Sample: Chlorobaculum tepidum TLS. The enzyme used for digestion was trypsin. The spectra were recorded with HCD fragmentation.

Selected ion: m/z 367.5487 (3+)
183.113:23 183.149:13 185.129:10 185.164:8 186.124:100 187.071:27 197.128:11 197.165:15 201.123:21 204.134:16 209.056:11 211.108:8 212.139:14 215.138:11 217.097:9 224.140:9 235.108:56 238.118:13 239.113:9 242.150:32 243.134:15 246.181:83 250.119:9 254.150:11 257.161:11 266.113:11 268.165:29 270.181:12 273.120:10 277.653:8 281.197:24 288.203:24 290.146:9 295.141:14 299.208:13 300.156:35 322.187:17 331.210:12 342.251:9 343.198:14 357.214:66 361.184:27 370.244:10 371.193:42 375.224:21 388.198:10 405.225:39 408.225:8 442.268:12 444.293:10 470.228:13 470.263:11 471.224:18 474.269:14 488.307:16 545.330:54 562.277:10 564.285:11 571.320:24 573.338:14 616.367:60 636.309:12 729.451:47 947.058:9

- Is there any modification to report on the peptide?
  No modification to report.

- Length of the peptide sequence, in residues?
  Residue count: 11.

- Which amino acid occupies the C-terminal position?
  Lysine, K.

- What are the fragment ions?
  246.181 y2 +VK, 375.224 y3 +E, 488.307 y4 +L, 545.330 y5 +G, 616.367 y6 +A, 729.451 y7 +I, 187.071 b2 +DA, 357.214 y3-H2O, 242.150 IAG internal, 257.161 AGK internal, 299.208 GKI internal, 300.156 GLE internal, 370.244 AGKI internal, 371.193 AGLE internal

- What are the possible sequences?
  DAGKIAGLEVK, high